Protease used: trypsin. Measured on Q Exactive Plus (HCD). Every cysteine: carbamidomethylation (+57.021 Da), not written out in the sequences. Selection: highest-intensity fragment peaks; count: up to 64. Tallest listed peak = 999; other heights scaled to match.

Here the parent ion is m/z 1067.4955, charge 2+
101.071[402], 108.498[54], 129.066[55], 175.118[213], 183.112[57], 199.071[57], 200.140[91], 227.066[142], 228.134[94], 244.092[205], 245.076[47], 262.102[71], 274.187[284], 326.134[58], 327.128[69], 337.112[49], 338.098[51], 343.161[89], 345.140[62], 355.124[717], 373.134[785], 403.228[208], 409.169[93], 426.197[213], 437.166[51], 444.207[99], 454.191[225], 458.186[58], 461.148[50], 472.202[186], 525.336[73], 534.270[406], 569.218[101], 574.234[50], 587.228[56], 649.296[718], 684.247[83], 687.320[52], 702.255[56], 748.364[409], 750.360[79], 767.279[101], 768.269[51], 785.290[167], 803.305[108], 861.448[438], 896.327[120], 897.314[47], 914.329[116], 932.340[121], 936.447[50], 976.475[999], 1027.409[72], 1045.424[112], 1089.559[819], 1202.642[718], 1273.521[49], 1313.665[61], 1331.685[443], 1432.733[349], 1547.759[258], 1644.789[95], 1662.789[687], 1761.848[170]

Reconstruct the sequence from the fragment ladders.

The precursor m/z of 1067.4955 at charge 2+ translates to a neutral mass of 2132.976 Da.

y ladder as read from the C-terminus, with water plus a proton (19.018) as the base:
y1 175.118: +156.100 = R
y2 274.187: +99.069 = V
y3 403.228: +129.041 = E
y4 534.270: +131.042 = M
y5 649.296: +115.026 = D
y6 748.364: +99.068 = V
y7 861.448: +113.084 = L/I
y8 976.475: +115.027 = D
y9 1089.559: +113.084 = L/I
y10 1202.642: +113.083 = L/I
y11 1331.685: +129.043 = E
y12 1432.733: +101.048 = T
y13 1547.759: +115.026 = D
y14 1662.789: +115.030 = D
y15 1761.848: +99.059 = V
How far from the last y ion to MH+? 372.14 = a stretch that the mass alone does not identify

b ions read from the N-terminal end; the starting point is a proton (1.007):
b2 245.076: +244.069 = tentatively D + E, or M(+15.99) + P, order unknown
b3 373.134: +128.058 = Q
b4 472.202: +99.068 = V
b5 587.228: +115.026 = D
b6 702.255: +115.027 = D
b7 803.305: +101.050 = T
b8 932.340: +129.035 = E
b9 1045.424: +113.084 = L/I

That gives <244.069>QVDDTELLDLVDMEVR; these steps do not settle the rest. Mass does not tell L from I, so L stands for either.

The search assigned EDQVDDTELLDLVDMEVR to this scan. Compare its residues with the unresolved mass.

The gap of 244.069 is ED, calculated 244.070.
Total: 2132.978 Da calculated, 2132.976 Da from the precursor.

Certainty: firm
Labelled peaks: 976.475 -> y8, 1089.559 -> y9, 373.134 -> b3, 1202.642 -> y10, 649.296 -> y5, 355.124 -> b3-H2O, 1662.789 -> y14, 1331.685 -> y11, 861.448 -> y7, 748.364 -> y6, 534.270 -> y4, 101.071 -> immonium Q, 1432.733 -> y12, 274.187 -> y2, 1547.759 -> y13, 454.191 -> b4-H2O, 175.118 -> y1, 403.228 -> y3, 244.092 -> DQ internal, 472.202 -> b4, 1761.848 -> y15, 785.290 -> b7-H2O, 227.066 -> b2-H2O, 932.340 -> b8, 914.329 -> b8-H2O, 1045.424 -> b9, 803.305 -> b7, 569.218 -> b5-H2O, 444.207 -> a4, 228.134 -> QV internal, 200.140 -> QV-CO internal, 343.161 -> DQV internal, 684.247 -> b6-H2O, 345.140 -> a3, 1313.665 -> y11-H2O, 458.186 -> DQVD internal, 702.255 -> b6, 587.228 -> b5, 936.447 -> y16-H2O^2, 461.148 -> DDTE internal, 245.076 -> b2